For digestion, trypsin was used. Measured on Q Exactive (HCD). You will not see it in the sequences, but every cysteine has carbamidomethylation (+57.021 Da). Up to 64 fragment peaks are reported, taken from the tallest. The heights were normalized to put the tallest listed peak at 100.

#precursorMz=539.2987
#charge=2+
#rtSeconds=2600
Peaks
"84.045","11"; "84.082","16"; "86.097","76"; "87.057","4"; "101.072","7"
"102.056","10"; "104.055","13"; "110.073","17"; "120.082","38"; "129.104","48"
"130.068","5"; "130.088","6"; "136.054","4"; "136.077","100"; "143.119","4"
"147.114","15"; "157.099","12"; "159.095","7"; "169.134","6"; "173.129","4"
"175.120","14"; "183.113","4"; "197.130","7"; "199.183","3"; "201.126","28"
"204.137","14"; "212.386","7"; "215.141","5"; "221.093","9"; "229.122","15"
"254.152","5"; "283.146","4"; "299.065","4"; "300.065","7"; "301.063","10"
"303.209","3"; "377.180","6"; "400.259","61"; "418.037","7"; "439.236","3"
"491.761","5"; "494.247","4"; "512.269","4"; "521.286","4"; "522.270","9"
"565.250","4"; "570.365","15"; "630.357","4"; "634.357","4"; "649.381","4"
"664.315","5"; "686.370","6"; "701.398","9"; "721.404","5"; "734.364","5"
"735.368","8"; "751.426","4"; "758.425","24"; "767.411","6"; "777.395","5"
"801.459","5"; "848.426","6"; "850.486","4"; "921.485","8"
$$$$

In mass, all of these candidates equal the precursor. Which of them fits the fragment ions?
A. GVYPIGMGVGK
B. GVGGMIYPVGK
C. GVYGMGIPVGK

C, sequence GVYGMGIPVGK. Matched b and y ions: 5 for A, 5 for B and 10 for C.

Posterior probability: 0.99
Peak assignments: Imm-K-NH3 84.08, Imm-L/I 86.10, Imm-M 104.06, a2 129.10, y1-NH3 130.09, Imm-Y 136.08, y1 147.11, b2 157.10, int PV-CO 169.13, int PV 197.13, y2 204.14, int YG 221.09, int PVG 254.15, y3 303.21, b4 377.18, y4 400.26, b6 565.25, y6 570.37, y7 701.40, y8 758.43, y9 921.49